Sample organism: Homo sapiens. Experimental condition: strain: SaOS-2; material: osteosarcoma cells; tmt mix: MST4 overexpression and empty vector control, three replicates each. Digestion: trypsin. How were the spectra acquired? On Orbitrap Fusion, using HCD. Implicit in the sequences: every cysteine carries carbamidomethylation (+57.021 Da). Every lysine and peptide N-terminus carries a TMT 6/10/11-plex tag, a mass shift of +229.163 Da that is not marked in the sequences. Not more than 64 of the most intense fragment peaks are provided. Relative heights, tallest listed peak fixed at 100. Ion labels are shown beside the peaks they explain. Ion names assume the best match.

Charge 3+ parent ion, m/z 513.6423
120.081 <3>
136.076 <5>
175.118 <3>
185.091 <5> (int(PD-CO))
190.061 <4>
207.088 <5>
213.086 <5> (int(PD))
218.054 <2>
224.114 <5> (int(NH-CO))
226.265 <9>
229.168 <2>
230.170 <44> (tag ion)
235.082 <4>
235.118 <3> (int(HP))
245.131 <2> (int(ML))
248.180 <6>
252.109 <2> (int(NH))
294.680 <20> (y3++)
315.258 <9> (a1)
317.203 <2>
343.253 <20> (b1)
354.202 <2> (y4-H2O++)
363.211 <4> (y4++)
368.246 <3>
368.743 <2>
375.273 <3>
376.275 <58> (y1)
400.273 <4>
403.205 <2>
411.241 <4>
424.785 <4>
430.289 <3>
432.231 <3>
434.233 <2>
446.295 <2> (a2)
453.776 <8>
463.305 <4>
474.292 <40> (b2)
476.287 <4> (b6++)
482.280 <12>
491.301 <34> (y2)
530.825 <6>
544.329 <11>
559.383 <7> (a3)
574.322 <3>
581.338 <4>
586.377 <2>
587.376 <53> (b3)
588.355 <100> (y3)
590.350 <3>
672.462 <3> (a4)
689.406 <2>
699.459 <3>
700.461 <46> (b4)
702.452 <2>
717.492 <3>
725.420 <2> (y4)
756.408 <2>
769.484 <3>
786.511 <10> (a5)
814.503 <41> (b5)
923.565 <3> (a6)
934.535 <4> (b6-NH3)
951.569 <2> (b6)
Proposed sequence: IMLLNHPDK, probability 0.99
Modifications: only the fixed ones; Monoisotopic mass: 1537.9056 Da; Precursor error: -0.4 ppm; Explained intensity: 79%; From protein: Mitochondrial import inner membrane translocase subunit TIM14 (DNAJC19, Q96DA6); Taxon: Homo sapiens